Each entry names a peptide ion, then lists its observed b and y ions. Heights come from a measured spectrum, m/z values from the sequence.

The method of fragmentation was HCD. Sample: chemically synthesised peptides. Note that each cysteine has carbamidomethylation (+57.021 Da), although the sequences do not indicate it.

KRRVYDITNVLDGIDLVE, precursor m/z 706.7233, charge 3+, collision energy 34
148.060	150	y(1)
247.129	110	y(2)
409.735	30	b(6)++
573.823	80	b(9)++
623.357	160	b(10)++
679.899	120	b(11)++
737.412	280	b(12)++
765.923	240	b(13)++
818.463	30	b(6)
822.465	50	b(14)++
879.979	999	b(15)++
936.521	160	b(16)++
986.055	20	b(17)++

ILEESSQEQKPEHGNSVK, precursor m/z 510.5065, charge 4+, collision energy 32
147.113	189	y(1)
227.175	452	b(2)
246.181	32	y(2)
321.172	84	y(6)++
333.213	32	y(3)
434.220	210	y(8)++
489.911	158	y(13)+++
498.267	242	y(9)++
504.278	179	y(5)
518.922	221	y(14)+++
561.936	116	y(15)+++
562.296	158	y(10)++
604.950	147	y(16)+++
626.818	358	y(11)++
641.337	179	y(6)
642.645	137	y(17)+++
690.847	242	y(12)++
734.363	484	y(13)++
770.379	32	y(7)
777.879	999	y(14)++
842.400	789	y(15)++
867.432	673	y(8)
906.922	263	y(16)++
995.527	53	y(9)
1123.585	32	y(10)

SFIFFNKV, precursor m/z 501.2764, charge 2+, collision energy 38
118.086	60	y(1)
235.108	999	b(2)
246.181	529	y(2)
348.192	90	b(3)
360.224	390	y(3)
507.293	280	y(4)
654.361	340	y(5)
767.445	80	y(6)

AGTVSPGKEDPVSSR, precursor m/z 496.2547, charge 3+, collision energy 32
129.066	40	b(2)
175.119	30	y(1)
230.114	140	b(3)
262.151	20	y(2)
273.156	170	y(5)++
329.182	10	b(4)
349.183	210	y(3)
448.251	100	y(4)
459.238	80	y(8)++
487.749	130	y(9)++
536.275	879	y(10)++
545.304	869	y(5)
579.791	999	y(11)++
629.325	90	y(12)++
660.331	130	y(6)
679.849	30	y(13)++
708.360	80	y(14)++
789.374	180	y(7)
917.469	30	y(8)
942.453	20	b(10)
974.490	80	y(9)
1071.543	40	y(10)

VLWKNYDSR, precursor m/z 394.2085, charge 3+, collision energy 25
175.119	30	y(1)
213.160	190	b(2)
262.151	619	y(2)
270.624	10	y(4)++
377.178	110	y(3)
391.693	290	y(6)++
484.733	999	y(7)++
540.241	150	y(4)
541.275	490	y(8)++
641.377	10	b(5)
654.284	879	y(5)
782.379	320	y(6)
968.458	20	y(7)

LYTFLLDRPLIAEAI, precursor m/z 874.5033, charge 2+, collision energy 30
132.102	629	y(1)
203.139	989	y(2)
277.155	999	b(2)
378.202	629	b(3)
403.219	110	y(4)
511.787	70	b(8)++
525.271	230	b(4)
560.313	90	b(9)++
616.856	70	b(10)++
638.355	200	b(5)
673.398	100	b(11)++
708.916	70	b(12)++
726.440	150	y(7)
751.439	90	b(6)
817.961	70	y(14)++
882.541	310	y(8)
997.568	589	y(9)
1022.567	519	b(8)
1110.652	879	y(10)
1119.620	80	b(9)
1223.736	509	y(11)
1232.704	470	b(10)
1345.788	599	b(11)
1370.804	340	y(12)
1416.825	300	b(12)
1471.852	350	y(13)
1545.868	170	b(13)

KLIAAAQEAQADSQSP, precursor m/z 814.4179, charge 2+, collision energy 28
116.071	490	y(1)
203.103	999	y(2)
242.186	60	b(2)
331.161	60	y(3)
355.270	260	b(3)
413.245	40	b(8)++
426.307	240	b(4)
448.764	50	b(9)++
497.345	370	b(5)
512.793	130	b(10)++
548.311	90	b(11)++
568.382	300	b(6)
604.257	30	y(6)
605.825	190	b(12)++
649.341	210	b(13)++
696.440	250	b(7)
713.370	80	b(14)++
732.316	40	y(7)
756.886	569	b(15)++
825.483	300	b(8)
896.520	370	b(9)
1024.579	360	b(10)
1095.616	260	b(11)
1210.643	260	b(12)
1297.675	130	b(13)
1425.733	130	b(14)
1512.765	30	b(15)

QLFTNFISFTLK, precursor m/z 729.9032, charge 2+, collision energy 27
147.113	100	y(1)
242.150	410	b(2)
260.197	100	y(2)
361.245	130	y(3)
389.218	200	b(3)
490.266	30	b(4)
508.313	120	y(4)
595.345	500	y(5)
609.332	70	y(10)++
708.429	400	y(6)
855.497	450	y(7)
864.461	20	b(7)
969.540	430	y(8)
1070.588	559	y(9)
1199.609	40	b(10)
1217.656	999	y(10)
1330.741	50	y(11)

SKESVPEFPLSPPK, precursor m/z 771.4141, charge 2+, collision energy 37
147.113	50	y(1)
216.134	220	b(2)
244.166	260	y(2)
341.218	999	y(3)
345.177	160	b(3)
428.250	190	y(4)
432.209	80	b(4)
531.277	90	b(5)
638.387	230	y(6)
785.456	90	y(7)
904.441	20	b(8)
914.498	20	y(8)
1011.551	290	y(9)
1110.619	20	y(10)
1197.651	30	y(11)
1326.694	20	y(12)